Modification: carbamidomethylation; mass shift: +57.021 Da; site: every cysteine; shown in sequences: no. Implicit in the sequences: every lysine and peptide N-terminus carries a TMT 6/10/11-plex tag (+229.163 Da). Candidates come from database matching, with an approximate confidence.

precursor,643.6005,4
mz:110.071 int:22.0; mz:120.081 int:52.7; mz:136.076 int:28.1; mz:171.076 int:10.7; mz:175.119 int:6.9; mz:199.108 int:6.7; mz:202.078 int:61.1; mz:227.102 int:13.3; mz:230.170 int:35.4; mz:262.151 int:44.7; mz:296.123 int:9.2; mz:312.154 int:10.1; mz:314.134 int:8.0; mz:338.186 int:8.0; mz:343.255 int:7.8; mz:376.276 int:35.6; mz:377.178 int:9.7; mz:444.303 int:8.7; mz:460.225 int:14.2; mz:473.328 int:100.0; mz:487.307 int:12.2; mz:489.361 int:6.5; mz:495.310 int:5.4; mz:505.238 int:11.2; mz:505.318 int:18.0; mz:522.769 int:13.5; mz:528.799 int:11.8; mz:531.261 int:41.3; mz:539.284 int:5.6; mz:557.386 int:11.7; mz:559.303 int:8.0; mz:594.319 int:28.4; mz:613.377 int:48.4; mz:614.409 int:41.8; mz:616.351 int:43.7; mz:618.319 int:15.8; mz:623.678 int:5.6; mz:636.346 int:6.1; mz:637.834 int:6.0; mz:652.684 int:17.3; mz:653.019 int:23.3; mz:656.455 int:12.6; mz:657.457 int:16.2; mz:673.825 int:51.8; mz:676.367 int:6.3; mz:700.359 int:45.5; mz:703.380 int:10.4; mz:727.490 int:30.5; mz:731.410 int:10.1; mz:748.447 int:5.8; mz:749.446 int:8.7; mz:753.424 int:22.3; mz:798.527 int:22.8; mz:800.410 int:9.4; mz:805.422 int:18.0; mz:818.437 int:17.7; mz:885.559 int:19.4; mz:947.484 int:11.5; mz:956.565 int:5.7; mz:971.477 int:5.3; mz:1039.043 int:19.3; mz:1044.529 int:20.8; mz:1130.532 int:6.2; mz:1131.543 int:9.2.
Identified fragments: 473.328 (y2), 120.081 (imm. F), 613.377 (y9^2), 616.351 (b4), 376.276 (y1), 230.170 (tag ion), 136.076 (imm. Y), 653.019 (y15^3 isotope), 652.684 (y15^3), 487.307 (b3), 703.380 (b5), 731.410 (y11^2), 296.123 (int(ESP-18)), 314.134 (int(ESP)), 956.565 (y7), 623.678 (y14^3)
Shortlist:
#1 SGIESPFYVDLRPLASDPK with a sodium ion in place of a proton (+21.982 Da); the site is not settled (low)
Neutral mass: 2570.373 Da

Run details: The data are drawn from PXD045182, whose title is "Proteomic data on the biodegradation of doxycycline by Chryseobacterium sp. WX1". Sample from Chryseobacterium sp. P567. Experimental condition: strain: WX1; material: cells; time: 24 h; medium: doxycycline degradation medium. Protease for the digest: trypsin. Instrument: Orbitrap Exploris 480; fragmentation: HCD.